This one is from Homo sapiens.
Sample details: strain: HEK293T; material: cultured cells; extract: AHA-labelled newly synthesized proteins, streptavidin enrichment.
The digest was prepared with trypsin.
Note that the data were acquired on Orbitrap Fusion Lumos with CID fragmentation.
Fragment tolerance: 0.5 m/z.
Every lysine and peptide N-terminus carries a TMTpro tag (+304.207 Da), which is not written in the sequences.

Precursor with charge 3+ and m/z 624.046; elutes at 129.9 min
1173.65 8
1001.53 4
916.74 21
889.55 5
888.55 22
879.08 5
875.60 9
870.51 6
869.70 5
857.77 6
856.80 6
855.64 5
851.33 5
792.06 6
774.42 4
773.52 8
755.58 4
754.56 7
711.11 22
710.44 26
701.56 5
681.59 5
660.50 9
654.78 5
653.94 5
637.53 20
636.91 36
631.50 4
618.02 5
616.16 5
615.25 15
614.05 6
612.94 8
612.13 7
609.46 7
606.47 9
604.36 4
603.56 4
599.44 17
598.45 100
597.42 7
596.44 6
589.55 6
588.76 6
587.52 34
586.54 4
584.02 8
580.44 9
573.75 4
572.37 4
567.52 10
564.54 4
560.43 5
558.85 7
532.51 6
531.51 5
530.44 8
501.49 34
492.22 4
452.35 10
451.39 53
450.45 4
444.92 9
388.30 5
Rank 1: LLEIDIDGVFK
Match confidence: very strong, 99%
Close rivals: none in contention
Chemical formula: C75[13C]14H146N14[15N]4O24; Calculated monoisotopic mass: 1869.1108 Da; Intensity explained: 56%; Bond coverage: 8 of 10; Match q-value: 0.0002; Taxon: Homo sapiens; Order taken from the database: L1-E3
Interpreted peaks:
- y1, 451.39
- y2, 598.45
- y4, 754.56
- b3, 660.50
- b4, 773.52
- b5, 888.55
- b5²⁺, 444.92
- b6²⁺, 501.49
- b7²⁺, 558.85
- b8, 1173.65
- b8²⁺, 587.52
- b9²⁺, 636.91
- b10²⁺, 710.44
- y2-H2O, 580.44
- y1 isotope, 452.35
- y2 isotope, 599.44
- b4 isotope, 774.42
- b5 isotope, 889.55